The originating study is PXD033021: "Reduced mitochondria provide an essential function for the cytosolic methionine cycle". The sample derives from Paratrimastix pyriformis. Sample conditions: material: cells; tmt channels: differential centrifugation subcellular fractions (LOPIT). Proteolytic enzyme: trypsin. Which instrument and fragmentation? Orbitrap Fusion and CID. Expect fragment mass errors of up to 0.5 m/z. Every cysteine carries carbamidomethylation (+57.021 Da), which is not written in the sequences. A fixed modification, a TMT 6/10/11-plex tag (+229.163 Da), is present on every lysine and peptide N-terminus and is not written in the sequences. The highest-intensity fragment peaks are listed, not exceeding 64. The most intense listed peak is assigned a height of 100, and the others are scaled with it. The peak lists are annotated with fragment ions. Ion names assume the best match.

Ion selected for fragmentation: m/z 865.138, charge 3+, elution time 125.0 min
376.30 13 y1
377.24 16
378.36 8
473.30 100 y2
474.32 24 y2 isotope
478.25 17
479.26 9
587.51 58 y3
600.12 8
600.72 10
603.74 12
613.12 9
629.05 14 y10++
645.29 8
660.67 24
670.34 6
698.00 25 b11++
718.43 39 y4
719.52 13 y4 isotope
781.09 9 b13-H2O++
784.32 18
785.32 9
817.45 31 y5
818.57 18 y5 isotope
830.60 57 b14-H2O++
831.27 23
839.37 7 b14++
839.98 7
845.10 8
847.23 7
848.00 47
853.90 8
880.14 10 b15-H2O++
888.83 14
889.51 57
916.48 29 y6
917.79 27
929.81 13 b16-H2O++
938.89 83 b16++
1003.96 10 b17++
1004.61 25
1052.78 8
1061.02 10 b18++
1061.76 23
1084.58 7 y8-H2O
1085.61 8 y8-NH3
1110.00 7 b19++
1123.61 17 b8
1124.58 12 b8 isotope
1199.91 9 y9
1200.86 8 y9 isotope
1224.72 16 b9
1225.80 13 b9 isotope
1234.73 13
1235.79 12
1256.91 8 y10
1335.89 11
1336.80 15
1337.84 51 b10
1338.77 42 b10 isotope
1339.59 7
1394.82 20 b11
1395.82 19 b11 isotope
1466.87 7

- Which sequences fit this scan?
  AQVDTTDYTLGPSVVVMNPK (prob. 0.99)

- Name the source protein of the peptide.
  F-box domain-containing protein (PAPYR_1575, A0ABQ8UTY9), residues 238 to 257.

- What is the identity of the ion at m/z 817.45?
  m/z 817.45 is due to y5, that is, the last 5 residues (VMNPK), charge 1+.

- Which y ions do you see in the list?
  y1, y2, y3, y4, y5, y6, y9 and y10.